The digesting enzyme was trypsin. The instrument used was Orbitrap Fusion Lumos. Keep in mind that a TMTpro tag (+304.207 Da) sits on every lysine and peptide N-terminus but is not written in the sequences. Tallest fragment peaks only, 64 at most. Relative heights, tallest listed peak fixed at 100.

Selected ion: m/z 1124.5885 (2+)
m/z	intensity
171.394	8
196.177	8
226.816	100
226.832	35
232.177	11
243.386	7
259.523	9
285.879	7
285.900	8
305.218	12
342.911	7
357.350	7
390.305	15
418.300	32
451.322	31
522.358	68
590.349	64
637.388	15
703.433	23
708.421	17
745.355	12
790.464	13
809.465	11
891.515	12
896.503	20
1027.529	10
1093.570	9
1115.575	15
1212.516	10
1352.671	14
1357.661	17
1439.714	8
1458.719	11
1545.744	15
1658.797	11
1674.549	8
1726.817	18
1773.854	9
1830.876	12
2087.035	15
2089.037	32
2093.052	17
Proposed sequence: IGDISTSNEMSTADAK (confidence 99%)
Elemental formula: C81[13C]14H160N20[15N]4O35S
Calculated mass: 2247.1550 Da
Precursor error: +3.3 ppm
Share of listed intensity explained: 58%
Bond coverage: 12 of 15
Measured neutral mass: 2247.162 Da
Labelled peaks:
171.394	8	unknown
196.177	8	unknown
226.816	100	unknown
226.832	35	unknown
232.177	11	unknown
243.386	7	unknown
259.523	9	unknown
285.879	7	unknown
285.900	8	unknown
305.218	12	whole tag
342.911	7	unknown
357.350	7	unknown
390.305	15	a1
418.300	32	b1
451.322	31	y1
522.358	68	y2
590.349	64	b3
637.388	15	y3
703.433	23	b4
708.421	17	y4
745.355	12	unknown
790.464	13	b5
809.465	11	y5
891.515	12	b6
896.503	20	y6
1027.529	10	unknown
1093.570	9	unknown
1115.575	15	prec-H2O 2+
1212.516	10	unknown
1352.671	14	b10
1357.661	17	y10
1439.714	8	b11
1458.719	11	y11
1545.744	15	y12
1658.797	11	unknown
1674.549	8	unknown
1726.817	18	b14
1773.854	9	y14
1830.876	12	y15
2087.035	15	unknown
2089.037	32	unknown
2093.052	17	unknown